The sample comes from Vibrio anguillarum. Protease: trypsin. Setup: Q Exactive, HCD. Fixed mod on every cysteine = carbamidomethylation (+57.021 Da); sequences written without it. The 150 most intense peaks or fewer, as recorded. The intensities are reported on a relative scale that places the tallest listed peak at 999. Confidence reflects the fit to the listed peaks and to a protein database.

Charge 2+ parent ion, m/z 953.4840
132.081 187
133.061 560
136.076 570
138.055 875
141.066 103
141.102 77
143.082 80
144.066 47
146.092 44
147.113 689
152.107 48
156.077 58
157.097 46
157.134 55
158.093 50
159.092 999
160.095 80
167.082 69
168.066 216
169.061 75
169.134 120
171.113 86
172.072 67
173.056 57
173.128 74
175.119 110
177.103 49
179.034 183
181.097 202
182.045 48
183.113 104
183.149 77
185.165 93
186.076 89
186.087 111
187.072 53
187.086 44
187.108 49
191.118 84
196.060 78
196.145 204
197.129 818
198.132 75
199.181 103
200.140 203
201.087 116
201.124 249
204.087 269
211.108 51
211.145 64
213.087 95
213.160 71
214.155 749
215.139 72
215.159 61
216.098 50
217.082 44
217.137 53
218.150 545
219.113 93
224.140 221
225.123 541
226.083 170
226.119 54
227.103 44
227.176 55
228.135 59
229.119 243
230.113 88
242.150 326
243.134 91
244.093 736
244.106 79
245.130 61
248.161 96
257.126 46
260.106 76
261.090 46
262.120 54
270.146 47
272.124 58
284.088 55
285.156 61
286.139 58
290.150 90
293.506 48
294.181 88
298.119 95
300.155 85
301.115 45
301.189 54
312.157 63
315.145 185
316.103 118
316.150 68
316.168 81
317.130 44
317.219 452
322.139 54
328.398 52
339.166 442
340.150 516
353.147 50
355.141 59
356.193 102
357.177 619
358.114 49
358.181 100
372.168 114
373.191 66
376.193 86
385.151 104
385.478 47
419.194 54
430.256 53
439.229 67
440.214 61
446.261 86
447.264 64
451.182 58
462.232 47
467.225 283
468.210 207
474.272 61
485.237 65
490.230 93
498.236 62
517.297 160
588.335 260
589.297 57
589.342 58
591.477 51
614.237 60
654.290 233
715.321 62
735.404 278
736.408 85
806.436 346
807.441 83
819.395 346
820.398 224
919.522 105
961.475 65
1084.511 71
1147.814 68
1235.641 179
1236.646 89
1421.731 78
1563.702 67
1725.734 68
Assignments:
  147.113 y1
  218.150 y2
  317.219 y3
  446.261 y4
  517.297 y5
  588.335 y6
  735.404 y7
  806.436 y8
  919.522 y9
  1235.641 y12
  1421.731 y13
  242.150 b2
  357.177 b3
  485.237 b4
  200.140 y2-H2O
  201.124 y2-NH3
  224.140 b2-H2O
  225.123 b2-NH3
  339.166 b3-H2O
  340.150 b3-NH3
  467.225 b4-H2O
  468.210 b4-NH3
  654.290 b5-NH3
  214.155 a2
  143.082 int(AA)
  158.093 int(GQ-CO)
  171.113 int(VA)
  186.087 int(GQ)
  191.118 int(AF-CO)
  201.087 int(AE)
  216.098 int(DQ-CO)
  217.137 int(ML-CO)
  219.113 int(AF)
  229.119 int(LD)
  244.093 int(DQ)
  244.106 int(WG)
  245.130 int(ML)
  260.106 int(QM)
  272.124 int(AAE)
  290.150 int(AFA)
  300.155 int(AEV)
  315.145 int(QW)
  316.168 int(MLA)
  317.130 int(GQM)
  372.168 int(QWG)
  373.191 int(QML)
  419.194 int(FAAE)
  159.092 immonium W
  160.095 immonium W iso1
  215.159 a2 iso1
  316.150 int(QW) iso1
  358.181 b3 iso1
  589.342 y6 iso1
  736.408 y7 iso1
  807.441 y8 iso1
  1236.646 y12 iso1
Leading candidate: QLDQWGQMLAFAAEVAK, firm, 99%
Chemical formula: C86H132N22O25S | Bonds covered: 13 of 16 | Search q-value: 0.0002 | Source protein: ATP synthase subunit delta (atpH, A0A191W7K5) | Position in protein: 24-40 | Order not shown by the fragments: Q1-L2, G6-M8